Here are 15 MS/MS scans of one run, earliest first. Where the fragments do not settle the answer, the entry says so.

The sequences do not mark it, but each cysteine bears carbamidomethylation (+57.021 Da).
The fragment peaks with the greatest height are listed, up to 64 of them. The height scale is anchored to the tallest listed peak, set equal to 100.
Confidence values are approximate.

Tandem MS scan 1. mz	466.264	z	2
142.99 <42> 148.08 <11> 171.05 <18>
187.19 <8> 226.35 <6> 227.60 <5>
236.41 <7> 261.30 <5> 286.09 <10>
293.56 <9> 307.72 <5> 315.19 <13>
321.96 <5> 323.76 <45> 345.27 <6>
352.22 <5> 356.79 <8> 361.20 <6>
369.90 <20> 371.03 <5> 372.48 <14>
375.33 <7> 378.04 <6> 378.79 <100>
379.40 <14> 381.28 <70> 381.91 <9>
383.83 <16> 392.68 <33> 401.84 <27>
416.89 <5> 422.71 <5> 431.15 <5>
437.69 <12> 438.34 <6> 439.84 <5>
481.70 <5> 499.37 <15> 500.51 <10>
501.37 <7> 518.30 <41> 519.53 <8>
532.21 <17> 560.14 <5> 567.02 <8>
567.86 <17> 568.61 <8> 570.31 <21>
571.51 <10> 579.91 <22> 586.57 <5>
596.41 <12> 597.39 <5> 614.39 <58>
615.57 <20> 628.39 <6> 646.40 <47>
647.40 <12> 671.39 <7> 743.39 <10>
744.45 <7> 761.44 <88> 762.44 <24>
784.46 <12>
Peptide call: GIDKRTIE
Confidence: 99%
Matched intensity: 47%; Bond coverage: 7 of 7; Termini: one end was not made by the enzyme
Fragment annotation: 148.08 [y(1)], 518.30 [y(4)], 646.40 [y(5)], 323.76 [y(5)^2], 761.44 [y(6)], 381.28 [y(6)^2], 437.69 [y(7)^2], 171.05 [b(2)], 286.09 [b(3)], 570.31 [b(5)], 671.39 [b(6)], 784.46 [b(7)], 392.68 [b(7)^2], 628.39 [y(5)-H2O], 743.39 [y(6)-H2O], 142.99 [a(2)], 647.40 [y(5) isotope], 762.44 [y(6) isotope]

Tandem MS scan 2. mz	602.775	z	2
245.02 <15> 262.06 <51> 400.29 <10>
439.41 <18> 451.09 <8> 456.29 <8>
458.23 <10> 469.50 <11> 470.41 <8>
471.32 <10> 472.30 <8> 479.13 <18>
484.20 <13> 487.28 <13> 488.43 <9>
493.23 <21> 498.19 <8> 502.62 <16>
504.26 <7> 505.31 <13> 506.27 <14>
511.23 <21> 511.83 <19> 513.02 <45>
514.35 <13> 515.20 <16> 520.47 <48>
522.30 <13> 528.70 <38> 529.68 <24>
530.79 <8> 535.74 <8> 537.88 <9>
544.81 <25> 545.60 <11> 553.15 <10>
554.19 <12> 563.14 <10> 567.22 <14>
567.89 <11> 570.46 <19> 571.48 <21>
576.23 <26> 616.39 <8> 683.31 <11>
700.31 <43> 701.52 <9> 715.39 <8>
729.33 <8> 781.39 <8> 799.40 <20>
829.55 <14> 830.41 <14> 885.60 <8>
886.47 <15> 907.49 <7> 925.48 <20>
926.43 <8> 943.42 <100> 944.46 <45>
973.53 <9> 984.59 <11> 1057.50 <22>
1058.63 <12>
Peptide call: GSSSSVSHTINE
Confidence: 99%
Matched intensity: 37%; Bond coverage: 7 of 11; Protein: Fimbrin (fim1, O59945); Termini: one end was not made by the enzyme
Fragment annotation: 262.06 [y(2)], 700.31 [y(6)], 799.40 [y(7)], 400.29 [y(7)^2], 886.47 [y(8)], 973.53 [y(9)], 505.31 [b(6)], 729.33 [b(8)], 943.42 [b(10)], 1057.50 [b(11)], 458.23 [y(4)-H2O], 683.31 [y(6)-NH3], 781.39 [y(7)-H2O], 925.48 [b(10)-H2O], 487.28 [y(9)^2 or b(6)-H2O], 944.46 [b(10) isotope], 1058.63 [b(11) isotope]

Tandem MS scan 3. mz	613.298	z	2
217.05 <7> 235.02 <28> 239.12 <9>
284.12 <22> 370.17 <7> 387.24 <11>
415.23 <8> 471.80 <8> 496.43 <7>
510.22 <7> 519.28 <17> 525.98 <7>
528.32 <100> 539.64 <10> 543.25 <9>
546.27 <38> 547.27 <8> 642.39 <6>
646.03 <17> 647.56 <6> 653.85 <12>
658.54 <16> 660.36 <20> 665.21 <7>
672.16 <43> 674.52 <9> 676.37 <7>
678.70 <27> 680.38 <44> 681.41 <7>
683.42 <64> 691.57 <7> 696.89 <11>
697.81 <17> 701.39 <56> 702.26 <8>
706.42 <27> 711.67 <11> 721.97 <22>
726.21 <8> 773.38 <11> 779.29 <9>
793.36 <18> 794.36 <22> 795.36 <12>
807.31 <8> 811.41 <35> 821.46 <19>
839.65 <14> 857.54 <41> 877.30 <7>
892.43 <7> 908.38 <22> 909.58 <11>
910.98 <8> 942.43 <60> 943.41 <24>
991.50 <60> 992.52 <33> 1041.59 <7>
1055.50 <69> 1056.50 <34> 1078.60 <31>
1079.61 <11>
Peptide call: AVLMQHPDVSE
Confidence: 99%
Matched intensity: 59%; Bond coverage: 8 of 10; Protein: Oxalate--CoA ligase (pcs60, O74976); Termini: one end was not made by the enzyme
Fragment annotation: 235.02 [y(2)], 546.27 [y(5)], 683.42 [y(6)], 811.41 [y(7)], 942.43 [y(8)], 471.80 [y(8)^2], 1055.50 [y(9)], 528.32 [y(9)^2], 284.12 [b(3)], 415.23 [b(4)], 543.25 [b(5)], 680.38 [b(6)], 892.43 [b(8)], 991.50 [b(9)], 1078.60 [b(10)], 217.05 [y(2)-H2O], 793.36 [y(7)-H2O], 794.36 [y(7)-NH3], 519.28 [y(9)-H2O^2], 387.24 [a(4)], 547.27 [y(5) isotope], 681.41 [b(6) isotope], 795.36 [y(7)-NH3 isotope], 943.41 [y(8) isotope], 992.52 [b(9) isotope], 1056.50 [y(9) isotope], 1079.61 [b(10) isotope]

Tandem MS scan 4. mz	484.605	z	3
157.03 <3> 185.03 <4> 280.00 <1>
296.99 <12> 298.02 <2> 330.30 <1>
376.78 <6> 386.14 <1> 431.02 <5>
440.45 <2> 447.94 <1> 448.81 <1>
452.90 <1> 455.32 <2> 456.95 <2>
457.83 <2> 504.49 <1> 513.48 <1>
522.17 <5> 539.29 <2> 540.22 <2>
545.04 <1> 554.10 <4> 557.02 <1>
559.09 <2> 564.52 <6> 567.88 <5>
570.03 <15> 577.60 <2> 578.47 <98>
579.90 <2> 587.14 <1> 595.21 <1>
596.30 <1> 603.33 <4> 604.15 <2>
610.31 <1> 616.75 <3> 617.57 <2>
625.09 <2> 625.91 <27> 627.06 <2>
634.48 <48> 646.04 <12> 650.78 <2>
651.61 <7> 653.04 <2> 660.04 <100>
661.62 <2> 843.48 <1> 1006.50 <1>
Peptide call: AIQKVFARQIYD
Confidence: 99%
Matched intensity: 64%; Bond coverage: 3 of 11; Protein: Enolase 1-1 (eno101, P40370); Termini: one end was not made by the enzyme
Fragment annotation: 296.99 [y(2)], 634.48 [y(10)^2], 185.03 [b(2)], 578.47 [b(10)^2], 660.04 [b(11)^2], 440.45 [b(11)^3], 650.78 [b(11)-H2O^2]

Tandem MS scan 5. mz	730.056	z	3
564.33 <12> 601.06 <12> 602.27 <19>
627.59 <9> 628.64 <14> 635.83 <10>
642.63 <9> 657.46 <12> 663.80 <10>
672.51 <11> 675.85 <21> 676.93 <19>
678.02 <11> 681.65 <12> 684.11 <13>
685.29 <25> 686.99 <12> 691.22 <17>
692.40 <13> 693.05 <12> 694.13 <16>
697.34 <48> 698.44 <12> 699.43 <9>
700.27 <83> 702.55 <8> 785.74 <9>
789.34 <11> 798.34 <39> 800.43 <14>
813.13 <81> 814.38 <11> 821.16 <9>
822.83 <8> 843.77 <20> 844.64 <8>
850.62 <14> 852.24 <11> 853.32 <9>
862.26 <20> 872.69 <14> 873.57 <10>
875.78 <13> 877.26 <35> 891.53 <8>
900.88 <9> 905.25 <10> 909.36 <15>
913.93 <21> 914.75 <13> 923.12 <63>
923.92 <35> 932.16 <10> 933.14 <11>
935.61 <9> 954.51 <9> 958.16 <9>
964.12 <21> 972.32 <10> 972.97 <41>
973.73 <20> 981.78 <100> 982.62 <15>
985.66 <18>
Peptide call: (+26.02)-SLGSNSGATRARIVIDKCGTV
Confidence: 85%
Matched intensity: 27%; Bond coverage: 6 of 20; Protein: Peptidyl-prolyl cis-trans isomerase (ppi1, P18253)
Fragment annotation: 564.33 [y(5)], 891.53 [y(8)], 981.78 [y(19)^2], 700.27 [b(8)], 813.13 [b(16)^2], 877.26 [b(17)^2], 985.66 [b(19)^2]

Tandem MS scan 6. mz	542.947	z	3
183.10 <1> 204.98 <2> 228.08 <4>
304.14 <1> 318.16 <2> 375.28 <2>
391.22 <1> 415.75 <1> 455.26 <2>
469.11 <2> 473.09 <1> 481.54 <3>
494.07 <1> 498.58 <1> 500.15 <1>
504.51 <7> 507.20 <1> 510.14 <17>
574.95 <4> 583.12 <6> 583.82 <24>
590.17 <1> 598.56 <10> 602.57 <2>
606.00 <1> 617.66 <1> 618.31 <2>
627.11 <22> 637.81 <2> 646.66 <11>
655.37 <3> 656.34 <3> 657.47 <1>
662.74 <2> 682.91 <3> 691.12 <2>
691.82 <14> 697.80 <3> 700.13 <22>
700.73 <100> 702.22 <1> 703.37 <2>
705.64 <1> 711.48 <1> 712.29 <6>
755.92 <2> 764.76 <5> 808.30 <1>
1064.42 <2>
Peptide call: VKFSPNEQNKHIGE
Confidence: 99%
Matched intensity: 57%; Bond coverage: 4 of 13; Protein: Glutamyl endopeptidase (sspA, P0C1U8); Termini: one end was not made by the enzyme
Fragment annotation: 627.11 [y(11)^2], 700.73 [y(12)^2], 764.76 [y(13)^2], 510.14 [y(13)^3], 375.28 [b(3)], 712.29 [b(12)^2], 646.66 [b(11)-H2O^2], 691.82 [y(12)-NH3^2 or y(12)-H2O^2]

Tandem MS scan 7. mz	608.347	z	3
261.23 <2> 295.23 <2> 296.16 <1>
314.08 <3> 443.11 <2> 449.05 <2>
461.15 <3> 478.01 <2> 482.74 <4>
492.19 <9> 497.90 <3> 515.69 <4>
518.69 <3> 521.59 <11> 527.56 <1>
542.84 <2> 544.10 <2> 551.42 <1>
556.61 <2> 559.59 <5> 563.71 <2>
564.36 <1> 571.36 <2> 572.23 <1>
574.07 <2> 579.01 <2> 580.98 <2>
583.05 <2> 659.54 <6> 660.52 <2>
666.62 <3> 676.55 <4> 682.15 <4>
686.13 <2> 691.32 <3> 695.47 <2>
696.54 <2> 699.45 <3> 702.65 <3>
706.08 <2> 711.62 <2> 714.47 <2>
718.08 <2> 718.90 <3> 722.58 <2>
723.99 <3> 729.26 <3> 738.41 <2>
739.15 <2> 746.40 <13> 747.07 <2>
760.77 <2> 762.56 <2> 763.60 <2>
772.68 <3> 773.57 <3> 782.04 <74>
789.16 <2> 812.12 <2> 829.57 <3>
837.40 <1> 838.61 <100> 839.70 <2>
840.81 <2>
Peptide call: ISPKNIGKVVQPTEAIE
Confidence: 99%
Matched intensity: 62%; Bond coverage: 6 of 16; Protein: Acetolactate synthase, mitochondrial (ilv1, P36620); Termini: one end was not made by the enzyme
Fragment annotation: 261.23 [y(2)], 659.54 [y(6)], 699.45 [y(13)^2], 763.60 [y(14)^2], 682.15 [b(13)^2], 746.40 [b(14)^2], 782.04 [b(15)^2], 492.19 [b(14)-H2O^3], 838.61 [b(8) or b(16)^2], 660.52 [y(6) isotope]

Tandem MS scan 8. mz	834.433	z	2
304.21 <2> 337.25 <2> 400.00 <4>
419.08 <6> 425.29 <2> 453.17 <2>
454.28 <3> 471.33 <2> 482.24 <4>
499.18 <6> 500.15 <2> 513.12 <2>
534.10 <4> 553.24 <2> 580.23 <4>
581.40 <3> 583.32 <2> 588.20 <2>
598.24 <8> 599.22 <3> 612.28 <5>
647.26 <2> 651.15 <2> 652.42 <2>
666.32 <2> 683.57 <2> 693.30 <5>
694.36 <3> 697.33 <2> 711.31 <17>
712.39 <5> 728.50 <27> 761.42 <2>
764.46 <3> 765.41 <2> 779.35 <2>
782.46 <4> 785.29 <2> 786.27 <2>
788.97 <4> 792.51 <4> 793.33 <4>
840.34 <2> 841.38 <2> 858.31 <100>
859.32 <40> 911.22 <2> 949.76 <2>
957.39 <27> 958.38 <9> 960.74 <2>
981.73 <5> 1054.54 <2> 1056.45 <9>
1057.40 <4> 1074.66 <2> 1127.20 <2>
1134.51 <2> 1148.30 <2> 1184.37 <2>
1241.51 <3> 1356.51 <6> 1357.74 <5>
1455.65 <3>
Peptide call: VIVN(+0.98)GQVVPNLDDRE
Confidence: 98%
Matched intensity: 73%; Bond coverage: 11 of 14; Protein: Putative zinc protease mug138 (mug138, O14077)
Fragment annotation: 304.21 [y(2)], 419.08 [y(3)], 534.10 [y(4)], 647.26 [y(5)], 858.31 [y(7)], 957.39 [y(8)], 1056.45 [y(9)], 1184.37 [y(10)], 1241.51 [y(11)], 1356.51 [y(12)], 1455.65 [y(13)], 728.50 [y(13)^2], 612.28 [b(6)], 711.31 [b(7)], 1134.51 [b(11)], 840.34 [y(7)-H2O], 693.30 [b(7)-H2O], 792.51 [b(8)-H2O], 793.33 [b(8)-NH3], 782.46 [a(8)], 712.39 [b(7) isotope], 859.32 [y(7) isotope], 958.38 [y(8) isotope], 1057.40 [y(9) isotope]

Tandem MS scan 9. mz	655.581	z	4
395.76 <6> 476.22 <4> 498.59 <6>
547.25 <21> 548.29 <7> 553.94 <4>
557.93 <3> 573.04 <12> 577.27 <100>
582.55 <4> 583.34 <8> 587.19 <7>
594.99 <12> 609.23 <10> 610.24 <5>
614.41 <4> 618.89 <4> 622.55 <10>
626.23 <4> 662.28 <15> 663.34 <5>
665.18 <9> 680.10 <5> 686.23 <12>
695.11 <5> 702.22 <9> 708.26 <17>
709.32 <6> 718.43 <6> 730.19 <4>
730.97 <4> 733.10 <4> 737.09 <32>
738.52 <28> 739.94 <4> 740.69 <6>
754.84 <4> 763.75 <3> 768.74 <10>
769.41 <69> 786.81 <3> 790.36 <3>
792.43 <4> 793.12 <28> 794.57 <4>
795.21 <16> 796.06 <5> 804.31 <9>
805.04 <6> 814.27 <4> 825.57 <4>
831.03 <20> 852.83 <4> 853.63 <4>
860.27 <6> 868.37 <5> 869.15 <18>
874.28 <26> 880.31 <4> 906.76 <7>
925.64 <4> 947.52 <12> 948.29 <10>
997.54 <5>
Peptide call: QDAPSQVFSAISKQLNDKN(+0.98)ATARE
Confidence: 95%
Matched intensity: 41%; Bond coverage: 11 of 23; Protein: Elongation factor 3 (tef3, O94489)
Fragment annotation: 476.22 [y(4)], 547.25 [y(5)], 662.28 [y(6)], 790.36 [y(7)], 738.52 [y(13)^2], 795.21 [y(14)^2], 874.28 [y(16)^2], 583.34 [y(16)^3], 947.52 [y(17)^2], 665.18 [y(18)^3], 737.09 [y(20)^3], 769.41 [y(21)^3], 609.23 [b(6)-H2O], 708.26 [b(7)-H2O], 548.29 [y(5) isotope], 663.34 [y(6) isotope]

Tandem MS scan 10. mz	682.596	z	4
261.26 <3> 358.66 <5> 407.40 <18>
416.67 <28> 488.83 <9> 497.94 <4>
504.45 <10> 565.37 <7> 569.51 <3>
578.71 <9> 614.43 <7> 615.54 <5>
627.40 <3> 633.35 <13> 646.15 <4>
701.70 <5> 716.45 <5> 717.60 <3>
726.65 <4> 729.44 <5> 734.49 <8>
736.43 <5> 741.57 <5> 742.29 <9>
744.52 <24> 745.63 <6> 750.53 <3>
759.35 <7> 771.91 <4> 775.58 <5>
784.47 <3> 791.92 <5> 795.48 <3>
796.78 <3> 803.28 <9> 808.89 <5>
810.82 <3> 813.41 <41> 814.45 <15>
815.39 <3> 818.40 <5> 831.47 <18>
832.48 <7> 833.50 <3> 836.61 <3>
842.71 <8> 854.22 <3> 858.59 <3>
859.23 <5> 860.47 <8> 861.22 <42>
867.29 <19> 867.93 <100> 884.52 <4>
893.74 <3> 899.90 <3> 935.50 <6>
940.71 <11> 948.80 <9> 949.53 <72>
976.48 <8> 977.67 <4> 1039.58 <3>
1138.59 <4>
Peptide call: ANFQQAVKKLVN(+0.98)DFEYPTESLRE
Confidence: 65%
Also possible: AN(+0.98)FQQAVKKLVNDFEYPTESLRE - 20%; ANFQQ(+0.98)AVKKLVNDFEYPTESLRE - 5%
Protein: Hexokinase-2 (hxk2, P50521)
Fragment annotation (best match): 504.45 [y(4)], 633.35 [y(5)], 734.49 [y(6)], 831.47 [y(7)], 416.67 [y(7)^2], 759.35 [b(7)], 729.44 [b(13)^2], 803.28 [b(14)^2], 867.93 [b(15)^2], 578.71 [b(15)^3], 948.80 [b(16)^2], 861.22 [b(22)^3], 716.45 [y(6)-H2O], 813.41 [y(7)-H2O], 814.45 [y(7)-H2O isotope], 832.48 [y(7) isotope]

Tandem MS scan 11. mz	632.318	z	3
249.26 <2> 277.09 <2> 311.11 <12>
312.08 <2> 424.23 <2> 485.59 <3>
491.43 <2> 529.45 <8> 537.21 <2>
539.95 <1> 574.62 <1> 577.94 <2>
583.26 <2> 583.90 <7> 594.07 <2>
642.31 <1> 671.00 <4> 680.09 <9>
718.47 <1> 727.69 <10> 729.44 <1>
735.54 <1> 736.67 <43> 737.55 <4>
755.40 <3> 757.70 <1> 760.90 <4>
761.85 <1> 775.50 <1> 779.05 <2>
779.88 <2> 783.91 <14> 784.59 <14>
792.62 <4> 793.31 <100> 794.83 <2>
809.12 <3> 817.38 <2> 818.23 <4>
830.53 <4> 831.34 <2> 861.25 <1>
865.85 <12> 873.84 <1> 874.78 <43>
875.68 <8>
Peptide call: N(+0.98)GAEDRSVKDLATILYE
Confidence: 95%
Matched intensity: 73%; Bond coverage: 5 of 16; Protein: Heat shock protein 90 homolog (swo1, P41887)
Fragment annotation: 311.11 [y(2)], 424.23 [y(3)], 830.53 [b(8)], 680.09 [b(13)^2], 736.67 [b(14)^2], 793.31 [b(15)^2], 874.78 [b(16)^2], 671.00 [b(13)-H2O^2], 727.69 [b(14)-H2O^2], 783.91 [b(15)-H2O^2], 865.85 [b(16)-H2O^2 or b(16)-NH3^2], 831.34 [b(8) isotope]

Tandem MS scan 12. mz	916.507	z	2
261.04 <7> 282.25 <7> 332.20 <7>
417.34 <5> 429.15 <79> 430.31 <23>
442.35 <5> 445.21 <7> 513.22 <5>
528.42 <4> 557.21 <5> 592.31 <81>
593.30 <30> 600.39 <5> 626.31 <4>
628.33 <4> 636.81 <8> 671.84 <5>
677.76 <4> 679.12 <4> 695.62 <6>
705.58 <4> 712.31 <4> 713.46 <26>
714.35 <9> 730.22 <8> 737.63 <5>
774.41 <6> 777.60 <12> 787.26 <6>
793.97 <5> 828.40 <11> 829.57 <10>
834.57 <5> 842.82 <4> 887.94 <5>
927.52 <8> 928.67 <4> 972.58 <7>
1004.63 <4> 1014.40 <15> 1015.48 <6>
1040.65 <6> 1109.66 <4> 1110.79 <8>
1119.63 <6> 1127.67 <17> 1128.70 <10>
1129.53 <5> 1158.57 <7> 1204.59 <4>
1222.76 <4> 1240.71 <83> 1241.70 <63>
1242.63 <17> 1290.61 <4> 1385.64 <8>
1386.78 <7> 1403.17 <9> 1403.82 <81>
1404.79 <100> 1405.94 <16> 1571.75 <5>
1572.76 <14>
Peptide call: LSKIN(+0.98)GVDVSLIYPALE
Confidence: 95%
Matched intensity: 65%; Bond coverage: 11 of 16; Protein: Probable arginine--tRNA ligase, cytoplasmic (mrs1, O74781)
Fragment annotation: 261.04 [y(2)], 332.20 [y(3)], 429.15 [y(4)], 592.31 [y(5)], 1004.63 [y(9)], 1119.63 [y(10)], 442.35 [b(4)], 557.21 [b(5)], 713.46 [b(7)], 828.40 [b(8)], 927.52 [b(9)], 1014.40 [b(10)], 1127.67 [b(11)], 1240.71 [b(12)], 1403.82 [b(13)], 1571.75 [b(15)], 1109.66 [b(11)-H2O], 1222.76 [b(12)-H2O], 1385.64 [b(13)-H2O], 777.60 [b(15)-H2O^2], 430.31 [y(4) isotope], 593.30 [y(5) isotope], 714.35 [b(7) isotope], 928.67 [b(9) isotope], 1015.48 [b(10) isotope], 1128.70 [b(11) isotope], 1241.70 [b(12) isotope]

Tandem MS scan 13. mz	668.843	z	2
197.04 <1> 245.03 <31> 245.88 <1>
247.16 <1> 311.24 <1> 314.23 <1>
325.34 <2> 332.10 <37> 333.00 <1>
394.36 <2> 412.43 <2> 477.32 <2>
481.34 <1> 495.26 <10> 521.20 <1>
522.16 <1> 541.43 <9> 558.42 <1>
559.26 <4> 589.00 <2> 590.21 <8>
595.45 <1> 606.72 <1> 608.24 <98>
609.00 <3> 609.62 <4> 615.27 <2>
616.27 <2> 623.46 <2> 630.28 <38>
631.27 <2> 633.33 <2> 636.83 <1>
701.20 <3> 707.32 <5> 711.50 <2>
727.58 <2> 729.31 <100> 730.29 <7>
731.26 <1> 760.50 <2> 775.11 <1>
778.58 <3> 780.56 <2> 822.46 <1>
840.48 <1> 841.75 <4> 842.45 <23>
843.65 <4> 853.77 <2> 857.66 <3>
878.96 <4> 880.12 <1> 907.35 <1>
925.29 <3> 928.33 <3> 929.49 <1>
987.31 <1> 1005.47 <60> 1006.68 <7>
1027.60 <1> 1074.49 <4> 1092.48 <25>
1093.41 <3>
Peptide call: (+26.02)-IGQSFAVLYSPE
Confidence: 90%
Matched intensity: 83%; Bond coverage: 7 of 11; Protein: Cell wall protein ecm33 (ecm33, O13960)
Fragment annotation: 245.03 [y(2)], 332.10 [y(3)], 495.26 [y(4)], 608.24 [y(5)], 707.32 [y(6)], 925.29 [y(8)], 559.26 [b(5)], 630.28 [b(6)], 729.31 [b(7)], 842.45 [b(8)], 1005.47 [b(9)], 1092.48 [b(10)], 590.21 [y(5)-H2O], 1074.49 [b(10)-H2O], 631.27 [b(6) isotope], 730.29 [b(7) isotope], 843.65 [b(8) isotope], 1093.41 [b(10) isotope]

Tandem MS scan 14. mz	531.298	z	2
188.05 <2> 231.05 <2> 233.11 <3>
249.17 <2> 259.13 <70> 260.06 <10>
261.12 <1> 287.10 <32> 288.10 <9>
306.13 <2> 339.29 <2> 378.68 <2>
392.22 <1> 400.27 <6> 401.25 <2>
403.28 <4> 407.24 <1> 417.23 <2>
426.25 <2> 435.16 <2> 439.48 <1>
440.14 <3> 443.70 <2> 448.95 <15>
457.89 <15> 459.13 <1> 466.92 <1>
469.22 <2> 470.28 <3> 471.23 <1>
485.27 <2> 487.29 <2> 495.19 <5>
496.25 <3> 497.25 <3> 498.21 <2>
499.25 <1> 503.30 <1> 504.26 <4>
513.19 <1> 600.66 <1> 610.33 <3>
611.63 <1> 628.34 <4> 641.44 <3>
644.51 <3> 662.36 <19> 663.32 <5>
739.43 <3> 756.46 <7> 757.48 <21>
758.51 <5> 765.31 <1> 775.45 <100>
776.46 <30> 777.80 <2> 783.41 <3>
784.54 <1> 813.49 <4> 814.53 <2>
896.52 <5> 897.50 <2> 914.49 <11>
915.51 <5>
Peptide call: (+26.02)-FLLKLDGTE
Confidence: 80%
Fragment annotation: 249.17 [y(2)], 306.13 [y(3)], 662.36 [y(6)], 775.45 [y(7)], 287.10 [b(2)], 400.27 [b(3)], 641.44 [b(5)], 756.46 [b(6)], 813.49 [b(7)], 914.49 [b(8)], 457.89 [b(8)^2], 231.05 [y(2)-H2O], 403.28 [y(4)-H2O], 757.48 [y(7)-H2O], 739.43 [b(6)-NH3], 896.52 [b(8)-H2O], 448.95 [b(8)-H2O^2], 259.13 [a(2)], 401.25 [b(3) isotope], 663.32 [y(6) isotope], 758.51 [y(7)-H2O isotope], 776.46 [y(7) isotope], 814.53 [b(7) isotope], 915.51 [b(8) isotope]

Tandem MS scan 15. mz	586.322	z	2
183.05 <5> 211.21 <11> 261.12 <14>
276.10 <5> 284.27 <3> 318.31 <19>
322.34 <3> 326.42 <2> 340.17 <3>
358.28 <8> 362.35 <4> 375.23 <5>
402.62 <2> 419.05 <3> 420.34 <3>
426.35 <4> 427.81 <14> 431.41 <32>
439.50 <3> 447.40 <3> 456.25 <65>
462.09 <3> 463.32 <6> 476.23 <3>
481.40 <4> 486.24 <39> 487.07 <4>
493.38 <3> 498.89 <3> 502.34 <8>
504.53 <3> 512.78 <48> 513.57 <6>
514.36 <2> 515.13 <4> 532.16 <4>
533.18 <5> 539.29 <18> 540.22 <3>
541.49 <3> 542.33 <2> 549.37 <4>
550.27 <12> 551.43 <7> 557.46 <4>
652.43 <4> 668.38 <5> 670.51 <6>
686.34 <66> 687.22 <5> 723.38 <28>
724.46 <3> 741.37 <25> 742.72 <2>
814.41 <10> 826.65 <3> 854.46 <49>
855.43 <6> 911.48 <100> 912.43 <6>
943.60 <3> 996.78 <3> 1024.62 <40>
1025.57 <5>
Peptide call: (+26.02)-ALFQPSALGLE
Confidence: 85%
Matched intensity: 63%; Bond coverage: 8 of 10; Protein: Actin (act1, P10989)
Fragment annotation: 261.12 [y(2)], 318.31 [y(3)], 431.41 [y(4)], 502.34 [y(5)], 686.34 [y(7)], 814.41 [y(8)], 211.21 [b(2)], 358.28 [b(3)], 486.24 [b(4)], 670.51 [b(6)], 741.37 [b(7)], 854.46 [b(8)], 911.48 [b(9)], 1024.62 [b(10)], 668.38 [y(7)-H2O], 340.17 [b(3)-H2O], 652.43 [b(6)-H2O], 723.38 [b(7)-H2O], 487.07 [b(4) isotope], 687.22 [y(7) isotope], 855.43 [b(8) isotope], 912.43 [b(9) isotope], 1025.57 [b(10) isotope]

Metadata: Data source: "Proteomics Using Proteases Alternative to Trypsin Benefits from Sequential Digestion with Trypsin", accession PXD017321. Species sampled: Schizosaccharomyces pombe OY26. Sample details: strain: oy26; material: whole cell lysate; extract: in-gel digest with GluC. The proteins underwent Glu-C digestion. Acquisition: CID on LTQ Orbitrap Elite. Expect fragment mass errors of up to 0.5 m/z.